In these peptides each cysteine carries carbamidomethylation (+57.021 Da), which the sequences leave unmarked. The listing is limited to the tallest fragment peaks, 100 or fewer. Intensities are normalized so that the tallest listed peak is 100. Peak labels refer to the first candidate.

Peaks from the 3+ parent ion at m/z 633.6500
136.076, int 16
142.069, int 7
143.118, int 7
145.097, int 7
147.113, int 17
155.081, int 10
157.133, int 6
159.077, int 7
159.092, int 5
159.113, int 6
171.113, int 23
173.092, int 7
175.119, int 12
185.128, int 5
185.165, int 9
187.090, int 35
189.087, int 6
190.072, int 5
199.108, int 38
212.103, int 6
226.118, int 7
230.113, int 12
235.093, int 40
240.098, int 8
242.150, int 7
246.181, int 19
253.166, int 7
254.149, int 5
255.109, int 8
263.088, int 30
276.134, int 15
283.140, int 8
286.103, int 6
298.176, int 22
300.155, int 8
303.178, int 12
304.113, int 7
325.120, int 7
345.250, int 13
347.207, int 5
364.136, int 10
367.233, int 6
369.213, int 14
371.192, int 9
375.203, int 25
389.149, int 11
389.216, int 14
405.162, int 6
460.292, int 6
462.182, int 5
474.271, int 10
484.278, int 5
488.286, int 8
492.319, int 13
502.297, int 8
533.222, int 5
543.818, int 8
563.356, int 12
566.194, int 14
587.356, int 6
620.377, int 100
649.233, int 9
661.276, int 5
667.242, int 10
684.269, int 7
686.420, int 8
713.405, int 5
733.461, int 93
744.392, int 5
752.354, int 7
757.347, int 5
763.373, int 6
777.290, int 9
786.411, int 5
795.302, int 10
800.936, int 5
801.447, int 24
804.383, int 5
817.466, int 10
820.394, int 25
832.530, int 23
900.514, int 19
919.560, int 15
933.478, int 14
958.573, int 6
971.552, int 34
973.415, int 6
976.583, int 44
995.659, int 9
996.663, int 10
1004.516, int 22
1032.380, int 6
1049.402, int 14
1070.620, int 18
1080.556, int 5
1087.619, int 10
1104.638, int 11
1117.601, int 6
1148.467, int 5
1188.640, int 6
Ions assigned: 620.377 y6, 733.461 y7, 976.583 y10, 235.093 a2, 263.088 b2, 375.203 int GAFV, 171.113 int IG, 832.530 y8, 246.181 y2, 147.113 y1, 276.134 int GAF, 919.560 y9, 1049.402 b10-H2O, 566.194 b5, 389.216 int IGAF, 492.319 y4, 345.250 y3, 230.113 int TQ, 563.356 y5, 1104.638 y11, 364.136 b3, 667.242 b6, 795.302 b7, 1087.619 y11-NH3, 649.233 b6-H2O, 777.290 b7-H2O, 543.818 y11-H2O²⁺, 304.113 int TSD, 242.150 int IGA, 143.118 int IG-CO, 286.103 int TSD-H2O, 405.162 int TSDT, 212.103 int TQ-H2O, 189.087 int TS, 958.573 y10-H2O, 367.233 y7²⁺, 1148.467 b11-H2O
Top candidate: MMTSDTQQGSVIGAFVVK
ID confidence: high, 99%
Next best: none
Molecular formula: C81H135N21O27S2 | Monoisotopic mass: 1897.9278 Da | Matched intensity: 51% | Backbone bonds with an ion: 15 of 17 | Organism: Cupriavidus necator | Order not shown by the fragments: S4-D5

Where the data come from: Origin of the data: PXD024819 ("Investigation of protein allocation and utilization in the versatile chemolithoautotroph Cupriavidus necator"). The sample analysed here came from Cupriavidus necator H16. The sample: strain: H16 (DSM 428); genome: GCA_000009285.2; material: whole cells; setting: chemostat steady state; medium: minimal medium, ammonium limitation (fructose carbon source); dilution rate: 0.20 per hour. The enzyme used for digestion was trypsin. Data were collected with HCD fragmentation on Q Exactive HF.